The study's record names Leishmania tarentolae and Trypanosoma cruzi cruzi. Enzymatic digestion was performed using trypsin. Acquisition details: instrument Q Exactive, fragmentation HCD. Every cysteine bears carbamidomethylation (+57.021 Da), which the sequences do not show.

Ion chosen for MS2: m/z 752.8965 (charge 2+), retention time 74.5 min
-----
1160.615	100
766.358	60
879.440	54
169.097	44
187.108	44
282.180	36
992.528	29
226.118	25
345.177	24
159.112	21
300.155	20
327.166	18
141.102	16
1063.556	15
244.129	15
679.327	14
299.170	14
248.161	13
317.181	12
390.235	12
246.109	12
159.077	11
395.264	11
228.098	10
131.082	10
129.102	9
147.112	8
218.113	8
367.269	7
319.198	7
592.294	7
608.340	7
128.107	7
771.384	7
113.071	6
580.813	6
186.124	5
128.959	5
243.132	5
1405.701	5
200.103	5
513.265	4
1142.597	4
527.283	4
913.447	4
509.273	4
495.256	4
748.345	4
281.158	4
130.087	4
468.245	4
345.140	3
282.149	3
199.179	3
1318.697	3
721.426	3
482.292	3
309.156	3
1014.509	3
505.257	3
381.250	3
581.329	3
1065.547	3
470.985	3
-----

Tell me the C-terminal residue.
Lysine [K].

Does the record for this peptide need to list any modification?
No, nothing to report.

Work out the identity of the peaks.
y1+ +K at 147.112, y2+ +T at 248.161, y3+ +A at 319.198, y4+ +A at 390.235, y5+ +D at 505.257, y6+ +S at 592.294, y7+ +S at 679.327, y8+ +S at 766.358, y9+ +L at 879.440, y10+ +L at 992.528, y11+ +A at 1063.556, y12+ +P at 1160.615, y12++ at 580.813, y14+ +GT at 1318.697, b2+ +VS at 187.108, b3+ +G at 244.129, b4+ +T at 345.177, b6+ +PA at 513.265, y1-H2O+ at 129.102, y1-NH3+ at 130.087, y8-H2O+ at 748.345, y12-H2O+ at 1142.597, b2-H2O+ at 169.097, b3-H2O+ at 226.118, b4-H2O+ at 327.166, b6-H2O+ at 495.256, b7-H2O+ at 608.340, b8-H2O+ at 721.426, a2+ at 159.112, a4+ at 317.181, internal GT-CO at 131.082, internal GT at 159.077, internal SGT-H2O at 228.098, internal SGT at 246.109, internal PAL at 282.180, internal SDAA at 345.140, internal PALL at 395.264

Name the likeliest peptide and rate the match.
VSGTPALLSSSDAATK - 0.99

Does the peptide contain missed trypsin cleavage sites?
No, none.

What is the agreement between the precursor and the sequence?
Calc. m/z 752.8963, error +0.3 ppm.

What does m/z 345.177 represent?
At m/z 345.177: b4+, corresponding to the first 4 residues (VSGT), charge 1+.